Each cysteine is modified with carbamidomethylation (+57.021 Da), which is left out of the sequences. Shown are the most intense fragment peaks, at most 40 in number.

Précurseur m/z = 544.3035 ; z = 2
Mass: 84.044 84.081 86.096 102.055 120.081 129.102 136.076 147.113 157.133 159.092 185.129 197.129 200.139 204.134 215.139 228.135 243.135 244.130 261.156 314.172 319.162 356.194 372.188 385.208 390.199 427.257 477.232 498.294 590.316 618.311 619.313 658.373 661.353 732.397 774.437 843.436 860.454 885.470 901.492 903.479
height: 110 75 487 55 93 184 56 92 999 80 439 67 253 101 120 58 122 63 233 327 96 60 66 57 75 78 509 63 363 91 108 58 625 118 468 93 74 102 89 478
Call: ALELAISENK
Certainty: confident, 99%
PTMs: none | Calculated monoisotopic mass: 1086.5921 Da | Mass error: +0.3 ppm | Bond coverage: 8 of 9 | From protein: Chloroplast lumen common family protein (KIW84_052083, A0A9D4WP59) | Residues: 233-242 | Order taken from the database: A1-L2
Annotation: [(84.044, "imm(E-H2O)"), (84.081, "imm(K-NH3)"), (86.096, "imm(L/I)"), (102.055, "imm(E)"), (129.102, "y1-H2O"), (147.113, "y1"), (157.133, "a2"), (185.129, "b2"), (215.139, "int. LE-CO"), (243.135, "int. LE"), (244.130, "y2-NH3"), (261.156, "y2"), (314.172, "b3"), (372.188, "y3-H2O"), (390.199, "y3"), (427.257, "b4"), (477.232, "y4"), (498.294, "b5"), (590.316, "y5"), (661.353, "y6"), (774.437, "y7"), (885.470, "y8-H2O"), (903.479, "y8")]

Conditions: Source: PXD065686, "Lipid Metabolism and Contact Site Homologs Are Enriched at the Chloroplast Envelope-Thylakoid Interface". Biological source: Lathyrus oleraceus. Experimental condition: material: chloroplast membrane fraction; extract: sucrose gradient membrane fraction, in-gel tryptic digest. Proteins were cut into peptides with trypsin. Which instrument? Orbitrap Eclipse.